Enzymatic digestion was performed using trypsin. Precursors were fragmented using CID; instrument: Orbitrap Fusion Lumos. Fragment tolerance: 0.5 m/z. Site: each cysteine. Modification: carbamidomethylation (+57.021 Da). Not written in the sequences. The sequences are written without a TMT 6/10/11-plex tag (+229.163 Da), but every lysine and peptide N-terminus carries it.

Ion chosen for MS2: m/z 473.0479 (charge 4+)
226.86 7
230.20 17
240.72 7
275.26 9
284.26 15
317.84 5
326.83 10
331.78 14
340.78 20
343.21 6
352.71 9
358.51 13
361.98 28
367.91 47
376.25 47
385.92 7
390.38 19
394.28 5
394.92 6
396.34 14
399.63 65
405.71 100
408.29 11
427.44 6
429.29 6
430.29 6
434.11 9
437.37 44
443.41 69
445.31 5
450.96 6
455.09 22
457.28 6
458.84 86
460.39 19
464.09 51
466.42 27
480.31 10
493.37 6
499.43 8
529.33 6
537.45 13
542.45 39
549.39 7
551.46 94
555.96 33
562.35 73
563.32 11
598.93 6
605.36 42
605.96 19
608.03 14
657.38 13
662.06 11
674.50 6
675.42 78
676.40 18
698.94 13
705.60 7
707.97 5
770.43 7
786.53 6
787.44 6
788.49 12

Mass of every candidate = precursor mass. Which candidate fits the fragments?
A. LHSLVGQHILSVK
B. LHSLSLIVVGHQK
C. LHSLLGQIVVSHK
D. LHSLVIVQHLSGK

Best fit: A

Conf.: secure, 99%
Marked peaks: b2++ = 240.72; b3++ = 284.26; b4++ = 340.78; b1+ = 343.21; b8+++ = 367.91; y1+ = 376.25; b5++ = 390.38; b9+++ = 405.71; b10+++ = 443.41; y2-H2O+ = 457.28; b2+ = 480.31; b8-H2O++ = 542.45; b3-H2O+ = 549.39; b8++ = 551.46; y8++ = 555.96; y3+ = 562.35; y3+ iso1 = 563.32; y9++ = 605.36; b9++ = 608.03; y4-H2O+ = 657.38; y10++ = 662.06; y4+ = 675.42; y4+ iso1 = 676.40; b11-H2O++ = 698.94; y11++ = 705.60; b11++ = 707.97; y5-H2O+ = 770.43; y5+ = 788.49